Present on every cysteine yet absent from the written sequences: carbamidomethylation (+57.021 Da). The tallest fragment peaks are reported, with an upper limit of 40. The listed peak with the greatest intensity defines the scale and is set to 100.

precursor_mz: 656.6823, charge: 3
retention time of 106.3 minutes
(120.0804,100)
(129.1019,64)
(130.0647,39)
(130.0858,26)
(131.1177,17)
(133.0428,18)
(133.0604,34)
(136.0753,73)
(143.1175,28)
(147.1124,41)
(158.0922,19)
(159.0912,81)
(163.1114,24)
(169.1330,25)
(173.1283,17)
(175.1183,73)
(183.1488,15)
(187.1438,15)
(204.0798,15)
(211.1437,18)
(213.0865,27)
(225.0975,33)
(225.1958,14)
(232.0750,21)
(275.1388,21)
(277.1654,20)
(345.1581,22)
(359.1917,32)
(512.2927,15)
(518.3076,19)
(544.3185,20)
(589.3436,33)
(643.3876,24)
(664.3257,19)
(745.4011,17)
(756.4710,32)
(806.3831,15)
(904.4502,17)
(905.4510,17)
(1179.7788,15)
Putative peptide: [Delta:H(2)C(2)]-HLLQAPVDDAQEILHSR (confidence 0.30)
Ion assignments:
(120.0804,100) ?
(129.1019,64) ?
(130.0647,39) ?
(130.0858,26) ?
(131.1177,17) ?
(133.0428,18) ?
(133.0604,34) ?
(136.0753,73) ?
(143.1175,28) ?
(147.1124,41) ?
(158.0922,19) y1-NH3
(159.0912,81) ?
(163.1114,24) ?
(169.1330,25) ?
(173.1283,17) ?
(175.1183,73) y1
(183.1488,15) ?
(187.1438,15) ?
(204.0798,15) ?
(211.1437,18) ?
(213.0865,27) ?
(225.0975,33) ?
(225.1958,14) ?
(232.0750,21) ?
(275.1388,21) ?
(277.1654,20) b2
(345.1581,22) ?
(359.1917,32) ?
(512.2927,15) y4
(518.3076,19) b4
(544.3185,20) ?
(589.3436,33) b5
(643.3876,24) ?
(664.3257,19) ?
(745.4011,17) ?
(756.4710,32) ?
(806.3831,15) ?
(904.4502,17) ?
(905.4510,17) ?
(1179.7788,15) ?

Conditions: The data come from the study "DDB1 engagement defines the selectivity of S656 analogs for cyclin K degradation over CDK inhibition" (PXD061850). The sample was prepared from Homo sapiens. The study characterises S656, a molecular glue degrader that drives CRL4-dependent degradation of cyclin K, found in a phenotypic screen of primary acute myeloid leukemia specimens. Whole-proteome mass spectrometry compared OCI-AML5 cells treated for 5 hours with 8 µM S656 or DMSO vehicle in biological triplicate. The sample: strain: OCI-AML5; material: cells. The protease used was trypsin. Note that the data were acquired on Q Exactive HF with HCD fragmentation.